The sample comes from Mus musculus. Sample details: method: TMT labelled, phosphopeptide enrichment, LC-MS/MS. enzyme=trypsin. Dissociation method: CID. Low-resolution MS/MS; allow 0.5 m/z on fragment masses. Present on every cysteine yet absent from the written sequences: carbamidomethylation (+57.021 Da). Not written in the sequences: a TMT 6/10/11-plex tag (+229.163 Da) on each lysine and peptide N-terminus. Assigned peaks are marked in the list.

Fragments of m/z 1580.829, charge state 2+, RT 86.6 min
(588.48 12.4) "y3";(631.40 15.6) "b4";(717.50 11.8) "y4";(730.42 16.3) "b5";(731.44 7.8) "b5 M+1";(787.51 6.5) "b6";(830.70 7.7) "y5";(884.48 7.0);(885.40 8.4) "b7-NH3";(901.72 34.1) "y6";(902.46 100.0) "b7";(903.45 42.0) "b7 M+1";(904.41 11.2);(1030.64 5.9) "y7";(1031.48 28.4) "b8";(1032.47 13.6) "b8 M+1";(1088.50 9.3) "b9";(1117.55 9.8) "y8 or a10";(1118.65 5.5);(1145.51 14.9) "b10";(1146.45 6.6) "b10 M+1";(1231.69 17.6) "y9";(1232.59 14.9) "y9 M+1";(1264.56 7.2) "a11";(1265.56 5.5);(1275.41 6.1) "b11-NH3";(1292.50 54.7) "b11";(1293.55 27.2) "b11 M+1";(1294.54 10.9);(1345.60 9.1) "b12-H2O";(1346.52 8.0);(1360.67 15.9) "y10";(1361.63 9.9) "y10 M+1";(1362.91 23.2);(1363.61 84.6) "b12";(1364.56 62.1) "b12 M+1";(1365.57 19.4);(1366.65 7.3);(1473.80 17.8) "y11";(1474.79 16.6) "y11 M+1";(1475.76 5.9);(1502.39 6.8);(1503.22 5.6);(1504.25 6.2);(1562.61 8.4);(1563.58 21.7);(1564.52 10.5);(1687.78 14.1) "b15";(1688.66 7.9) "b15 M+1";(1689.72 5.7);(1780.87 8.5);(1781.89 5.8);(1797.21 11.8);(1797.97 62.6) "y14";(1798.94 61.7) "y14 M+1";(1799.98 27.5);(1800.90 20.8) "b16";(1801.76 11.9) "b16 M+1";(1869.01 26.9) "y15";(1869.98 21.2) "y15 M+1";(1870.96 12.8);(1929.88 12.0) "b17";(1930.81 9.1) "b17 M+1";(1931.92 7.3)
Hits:
1. DATNVGDEGGFAPNILENSEALELVK [99%]
Modified residues: only the fixed ones
Matched intensity: 80%
Organism: Mus musculus
Measured neutral mass: 3159.643 Da
Order not shown by the fragments: D1-N4, P13-I15, N18-S19, L24-K26